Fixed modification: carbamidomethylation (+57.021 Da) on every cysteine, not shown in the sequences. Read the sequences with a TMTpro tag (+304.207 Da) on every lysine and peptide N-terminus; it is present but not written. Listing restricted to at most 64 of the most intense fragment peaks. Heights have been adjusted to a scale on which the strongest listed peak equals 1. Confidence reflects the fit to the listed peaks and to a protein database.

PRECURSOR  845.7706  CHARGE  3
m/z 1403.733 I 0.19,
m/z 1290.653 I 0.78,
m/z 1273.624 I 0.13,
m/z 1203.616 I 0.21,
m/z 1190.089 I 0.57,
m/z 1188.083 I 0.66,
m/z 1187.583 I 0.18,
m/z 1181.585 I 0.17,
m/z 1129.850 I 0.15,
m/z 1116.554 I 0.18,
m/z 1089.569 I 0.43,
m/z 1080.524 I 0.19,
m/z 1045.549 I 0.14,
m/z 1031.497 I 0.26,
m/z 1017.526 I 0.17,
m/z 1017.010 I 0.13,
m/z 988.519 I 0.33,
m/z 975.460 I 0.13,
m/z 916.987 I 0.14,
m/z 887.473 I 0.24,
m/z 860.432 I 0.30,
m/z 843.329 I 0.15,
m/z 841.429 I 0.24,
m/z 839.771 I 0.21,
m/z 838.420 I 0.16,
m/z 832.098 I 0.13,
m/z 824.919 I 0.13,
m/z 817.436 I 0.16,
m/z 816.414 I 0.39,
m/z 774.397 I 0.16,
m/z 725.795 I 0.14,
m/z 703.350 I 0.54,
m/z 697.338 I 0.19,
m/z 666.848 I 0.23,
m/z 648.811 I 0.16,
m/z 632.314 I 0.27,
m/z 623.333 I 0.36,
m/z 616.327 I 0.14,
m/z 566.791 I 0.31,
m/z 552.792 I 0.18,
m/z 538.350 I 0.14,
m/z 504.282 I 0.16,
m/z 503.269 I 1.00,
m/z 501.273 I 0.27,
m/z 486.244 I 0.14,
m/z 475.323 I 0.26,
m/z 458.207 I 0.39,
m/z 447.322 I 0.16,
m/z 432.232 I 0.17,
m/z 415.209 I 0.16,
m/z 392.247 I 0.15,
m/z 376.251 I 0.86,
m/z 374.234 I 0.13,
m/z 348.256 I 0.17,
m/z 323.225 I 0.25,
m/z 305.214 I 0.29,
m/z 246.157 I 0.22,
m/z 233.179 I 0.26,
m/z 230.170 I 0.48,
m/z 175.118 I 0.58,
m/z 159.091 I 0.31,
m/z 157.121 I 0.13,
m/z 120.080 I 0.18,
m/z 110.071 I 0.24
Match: VQ[-17.0265]RAVCMLSNTTAIAEAWAR
Probability correct: 0.70
Next best: anything else (0.30)
Peak assignments:
m/z 1403.733 I 0.19 [y13],
m/z 1290.653 I 0.78 [y12],
m/z 1273.624 I 0.13 [y12-NH3],
m/z 1203.616 I 0.21 [y11],
m/z 1190.089 I 0.57 [?],
m/z 1188.083 I 0.66 [?],
m/z 1187.583 I 0.18 [?],
m/z 1181.585 I 0.17 [?],
m/z 1129.850 I 0.15 [?],
m/z 1116.554 I 0.18 [?],
m/z 1089.569 I 0.43 [y10],
m/z 1080.524 I 0.19 [?],
m/z 1045.549 I 0.14 [?],
m/z 1031.497 I 0.26 [?],
m/z 1017.526 I 0.17 [?],
m/z 1017.010 I 0.13 [b16++],
m/z 988.519 I 0.33 [y9],
m/z 975.460 I 0.13 [?],
m/z 916.987 I 0.14 [b14++],
m/z 887.473 I 0.24 [y8],
m/z 860.432 I 0.30 [b13++],
m/z 843.329 I 0.15 [?],
m/z 841.429 I 0.24 [?],
m/z 839.771 I 0.21 [precursor-H2O+++],
m/z 838.420 I 0.16 [?],
m/z 832.098 I 0.13 [?],
m/z 824.919 I 0.13 [b12++],
m/z 817.436 I 0.16 [?],
m/z 816.414 I 0.39 [b12-NH3++],
m/z 774.397 I 0.16 [b11++],
m/z 725.795 I 0.14 [?],
m/z 703.350 I 0.54 [y6],
m/z 697.338 I 0.19 [?],
m/z 666.848 I 0.23 [b9++],
m/z 648.811 I 0.16 [?],
m/z 632.314 I 0.27 [y5],
m/z 623.333 I 0.36 [b8++],
m/z 616.327 I 0.14 [?],
m/z 566.791 I 0.31 [b7++],
m/z 552.792 I 0.18 [?],
m/z 538.350 I 0.14 [?],
m/z 504.282 I 0.16 [?],
m/z 503.269 I 1.00 [y4],
m/z 501.273 I 0.27 [b6++],
m/z 486.244 I 0.14 [y4-NH3],
m/z 475.323 I 0.26 [?],
m/z 458.207 I 0.39 [?],
m/z 447.322 I 0.16 [?],
m/z 432.232 I 0.17 [y3],
m/z 415.209 I 0.16 [y3-NH3],
m/z 392.247 I 0.15 [?],
m/z 376.251 I 0.86 [?],
m/z 374.234 I 0.13 [?],
m/z 348.256 I 0.17 [?],
m/z 323.225 I 0.25 [?],
m/z 305.214 I 0.29 [whole tag],
m/z 246.157 I 0.22 [y2],
m/z 233.179 I 0.26 [?],
m/z 230.170 I 0.48 [?],
m/z 175.118 I 0.58 [y1],
m/z 159.091 I 0.31 [immonium W],
m/z 157.121 I 0.13 [?],
m/z 120.080 I 0.18 [?],
m/z 110.071 I 0.24 [?]

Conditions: Source organism: Homo sapiens. Sample details: run type: fraction series; material: spinal cord tissue; extract: high-pH reversed-phase peptide fraction; fraction: 25. Enzyme used for proteolysis: trypsin. Fragmentation by HCD; spectra measured on Orbitrap Astral.